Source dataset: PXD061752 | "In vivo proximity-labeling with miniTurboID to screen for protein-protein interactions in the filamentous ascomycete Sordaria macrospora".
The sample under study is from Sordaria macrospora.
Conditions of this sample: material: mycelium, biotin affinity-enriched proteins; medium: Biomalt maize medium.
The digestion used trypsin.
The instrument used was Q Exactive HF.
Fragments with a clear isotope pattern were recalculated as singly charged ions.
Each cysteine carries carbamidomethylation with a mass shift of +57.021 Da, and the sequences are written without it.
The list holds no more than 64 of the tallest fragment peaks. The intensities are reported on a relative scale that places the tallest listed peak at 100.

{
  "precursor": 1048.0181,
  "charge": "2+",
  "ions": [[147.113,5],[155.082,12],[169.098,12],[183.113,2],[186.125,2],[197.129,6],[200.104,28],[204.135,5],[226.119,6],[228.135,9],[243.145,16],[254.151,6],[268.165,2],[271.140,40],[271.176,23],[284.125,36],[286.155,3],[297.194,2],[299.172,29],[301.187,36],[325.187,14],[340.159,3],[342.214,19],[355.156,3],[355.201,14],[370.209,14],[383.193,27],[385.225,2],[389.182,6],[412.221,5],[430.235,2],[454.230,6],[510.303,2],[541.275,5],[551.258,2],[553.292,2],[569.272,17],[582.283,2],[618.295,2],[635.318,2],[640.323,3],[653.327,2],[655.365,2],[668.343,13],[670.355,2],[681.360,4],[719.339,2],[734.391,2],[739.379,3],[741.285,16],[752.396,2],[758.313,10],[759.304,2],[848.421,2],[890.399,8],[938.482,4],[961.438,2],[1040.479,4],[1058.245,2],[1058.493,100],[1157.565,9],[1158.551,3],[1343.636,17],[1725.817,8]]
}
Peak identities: y11 at 1058.493, PAD internal at 284.125, y3 at 301.187, b4 at 299.172, b3 at 200.104, PADV internal at 383.193, a4 at 271.176, a5 at 342.214, PADVW internal at 569.272, y13 at 1343.636, VPAG internal at 325.187, b5 at 370.209, PADVWV internal at 668.343, PG internal at 155.082, AP internal at 169.098, y12 at 1157.565, GAV internal at 228.135, y17 at 1725.817, y9 at 890.399, PAG internal at 226.119, VP internal at 197.129, y2 at 204.135, y4-H2O at 412.221, y1 at 147.113, b10 at 938.482, y11-H2O at 1040.479, VW internal at 286.155, y6 at 618.295, b8 at 653.327, y7 at 719.339, y10 at 961.438, VWV internal at 385.225, y2-H2O at 186.125, b9 at 752.396, VAP internal at 268.165, y4 at 430.235, b9-H2O at 734.391, b8-H2O at 635.318
Peptide: AGAVAPADVWVPAGNTGMEPGK - 99%
Modified residues: none
Calculated monoisotopic mass: 2094.0204 Da
Mass error: +0.6 ppm
Bond coverage: 15 of 21
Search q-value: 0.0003
Protein: 60S acidic ribosomal protein P0 (SMACR_00356, A0A8S8ZQ76)
Protein positions: 111-132
Organism: Sordaria macrospora